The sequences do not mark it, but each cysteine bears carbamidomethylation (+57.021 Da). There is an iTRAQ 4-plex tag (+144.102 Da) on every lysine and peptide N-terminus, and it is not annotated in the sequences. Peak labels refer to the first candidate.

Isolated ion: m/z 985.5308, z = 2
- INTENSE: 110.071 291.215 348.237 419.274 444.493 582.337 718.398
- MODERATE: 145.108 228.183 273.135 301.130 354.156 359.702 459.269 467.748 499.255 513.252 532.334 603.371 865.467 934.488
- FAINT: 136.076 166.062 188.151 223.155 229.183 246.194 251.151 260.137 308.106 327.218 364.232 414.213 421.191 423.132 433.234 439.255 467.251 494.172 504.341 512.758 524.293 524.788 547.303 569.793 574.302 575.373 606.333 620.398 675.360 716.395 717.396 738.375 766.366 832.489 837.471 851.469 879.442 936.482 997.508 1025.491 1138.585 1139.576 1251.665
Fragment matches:
imm(H): 110.071
imm(Y): 136.076
intact tag: 145.108
IH-CO internal: 223.155
IH internal: 251.151
b1: 260.137
HY-CO internal: 273.135
y1: 291.215
HY internal: 301.130
FC internal: 308.106
y2: 348.237
IIH internal: 364.232
IHY internal: 414.213
y3: 419.274
FCI internal: 421.191
DFC internal: 423.132
KAD internal: 459.269
ADFC internal: 494.172
a2: 504.341
b6 2+: 513.252
b2: 532.334
b7 2+: 569.793
a3: 575.373
y4: 582.337
b3: 603.371
KADF internal: 606.333
b4: 718.398
y6: 832.489
a5: 837.471
b5: 865.467
a6: 997.508
b6: 1025.491
b7: 1138.585
b7 isotope: 1139.576
b8: 1251.665
Sequence: DKADFCIIHYAGK [confident]
Mods: only the fixed ones
Precursor mass error: +0.7 ppm
Explained intensity: 74%
Order taken from the database: none

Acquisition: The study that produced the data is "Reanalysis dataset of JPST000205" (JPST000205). Species of origin: Homo sapiens. Sample conditions: strain: HCT116; material: cells; health: colorectal cancer; itraq mix: metastatic clone (116, 117) vs non-metastatic parent clone (114, 115). The protease used was trypsin. The instrument used was LTQ Orbitrap Velos.